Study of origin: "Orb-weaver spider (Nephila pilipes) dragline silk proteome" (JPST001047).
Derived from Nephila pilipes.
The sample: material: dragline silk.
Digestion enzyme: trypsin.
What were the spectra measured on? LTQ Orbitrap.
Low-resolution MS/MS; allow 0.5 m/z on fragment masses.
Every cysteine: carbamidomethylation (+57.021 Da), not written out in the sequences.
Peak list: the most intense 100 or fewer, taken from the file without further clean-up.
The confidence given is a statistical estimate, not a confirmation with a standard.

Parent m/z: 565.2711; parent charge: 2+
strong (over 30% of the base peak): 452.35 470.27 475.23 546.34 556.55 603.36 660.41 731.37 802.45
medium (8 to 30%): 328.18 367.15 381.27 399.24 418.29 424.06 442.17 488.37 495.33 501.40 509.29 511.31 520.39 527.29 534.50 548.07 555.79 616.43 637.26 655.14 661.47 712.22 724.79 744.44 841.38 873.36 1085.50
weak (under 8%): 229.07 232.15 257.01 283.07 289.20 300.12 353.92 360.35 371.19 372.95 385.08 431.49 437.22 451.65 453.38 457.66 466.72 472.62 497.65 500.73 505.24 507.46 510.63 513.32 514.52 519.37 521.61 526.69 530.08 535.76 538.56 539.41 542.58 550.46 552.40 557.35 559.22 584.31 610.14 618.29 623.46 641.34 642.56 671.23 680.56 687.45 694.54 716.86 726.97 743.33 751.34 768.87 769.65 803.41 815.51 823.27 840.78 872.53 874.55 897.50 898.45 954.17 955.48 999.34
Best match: GAGAAAAGGAGEGGR
Confidence: 0.99
Other candidates: none in contention
Elemental formula: C43H72N18O18; Calculated mass: 1128.5272 Da; Bond coverage: 12 of 14; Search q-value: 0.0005; Protein match: Major ampullate spidroin 3C variant 1 (MaSp3C1, A0A8X6USJ2); Taxon: Nephila pilipes; Residues whose order the peaks leave open: G1-A2, G3-A4
Labelled peaks: 229.07: a4, 232.15: y2, 289.20: y3, 300.12: a5, 328.18: b5, 371.19: a6, 381.27: b6-H2O, 399.24: b6, 418.29: y4, 452.35: b7-H2O, 453.38: b7-H2O M+1, 470.27: b7, 475.23: y5, 501.40: y13++, 509.29: b8-H2O, 527.29: b8, 546.34: y6, 556.55: p-H2O++, 584.31: b9, 603.36: y7, 637.26: b10-H2O, 660.41: y8, 661.47: y8 M+1, 731.37: y9, 802.45: y10, 803.41: y10 M+1, 841.38: b12, 873.36: y11, 874.55: y11 M+1, 898.45: b13, 955.48: b14